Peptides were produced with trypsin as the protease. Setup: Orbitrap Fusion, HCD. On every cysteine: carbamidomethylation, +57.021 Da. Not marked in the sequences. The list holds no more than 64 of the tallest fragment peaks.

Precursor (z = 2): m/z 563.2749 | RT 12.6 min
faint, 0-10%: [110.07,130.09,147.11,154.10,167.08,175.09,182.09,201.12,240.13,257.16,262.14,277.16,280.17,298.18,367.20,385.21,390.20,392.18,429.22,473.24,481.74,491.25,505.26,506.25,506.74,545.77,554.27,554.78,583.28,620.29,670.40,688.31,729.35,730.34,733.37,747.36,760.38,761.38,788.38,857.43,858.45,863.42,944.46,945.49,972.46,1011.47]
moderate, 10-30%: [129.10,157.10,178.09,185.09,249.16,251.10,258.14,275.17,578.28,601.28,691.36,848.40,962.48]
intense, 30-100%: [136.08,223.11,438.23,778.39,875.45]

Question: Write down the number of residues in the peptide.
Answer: 10 residues.

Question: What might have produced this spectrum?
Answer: YSPSLSTDQK
Estimated confidence: firm

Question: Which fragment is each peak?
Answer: y8^2 at 438.23; y8 at 875.45; Imm-Y at 136.08; y7 at 778.39; a2 at 223.11; y5 at 578.28; y6 at 691.36; b2 at 251.10; y2 at 275.17; internal PSLSTD at 601.28; internal SP at 185.09; y2-17 at 258.14; internal SP-28 at 157.10; y1-18 at 129.10; y9 at 962.48; y2-18 at 257.16; y1 at 147.11; y9^2 at 481.74; y4 at 491.25; internal PSL-18 at 280.17; internal SP-18 at 167.08; y8-18^2 at 429.22; y8-18 at 857.43; y7-18 at 760.38; y3 at 390.20; internal PSL at 298.18; internal SPSL at 385.21; y1-17 at 130.09; y4-18 at 473.24; internal SL at 201.12; parent-18^2 at 554.27; y9-18 at 944.46